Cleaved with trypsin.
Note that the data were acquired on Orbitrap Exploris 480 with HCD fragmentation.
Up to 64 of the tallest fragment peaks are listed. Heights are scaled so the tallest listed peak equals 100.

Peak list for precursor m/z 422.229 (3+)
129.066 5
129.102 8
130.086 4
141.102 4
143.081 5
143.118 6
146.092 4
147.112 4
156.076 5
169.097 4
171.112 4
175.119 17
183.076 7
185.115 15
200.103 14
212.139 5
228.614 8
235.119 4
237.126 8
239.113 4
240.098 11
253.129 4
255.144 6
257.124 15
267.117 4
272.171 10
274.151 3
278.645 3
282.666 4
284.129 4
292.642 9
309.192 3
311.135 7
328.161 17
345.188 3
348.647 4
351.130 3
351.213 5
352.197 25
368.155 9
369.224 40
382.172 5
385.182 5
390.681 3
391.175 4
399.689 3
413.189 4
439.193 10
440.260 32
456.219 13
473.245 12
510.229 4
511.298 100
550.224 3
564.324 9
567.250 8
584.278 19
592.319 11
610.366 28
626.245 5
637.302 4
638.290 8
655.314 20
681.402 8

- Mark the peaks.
  y5 511.298
y3 369.224
y4 440.260
y6 610.366
y3-NH3 352.197
b6 655.314
b5 584.278
y1 175.119
b3 328.161
internal QQ 257.124
y3(2+) 185.115
b2 200.103
b4 456.219
y2 272.171
b4-NH3 439.193
b5-NH3 567.250
y7 681.402
b6-NH3 638.290
b3-NH3 311.135
b2-NH3 183.076
internal AV-CO 143.118
y2-NH3 255.144
internal QQQ 385.182
internal AA 143.081
y3-H2O 351.213
internal AV 171.112
internal AP-CO 141.102
internal AP 169.097
b6-H2O 637.302

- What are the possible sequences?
  AQQQQAVAAPPR
Conf.: very high

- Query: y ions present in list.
  y1, y2, y3, y4, y5, y6 and y7.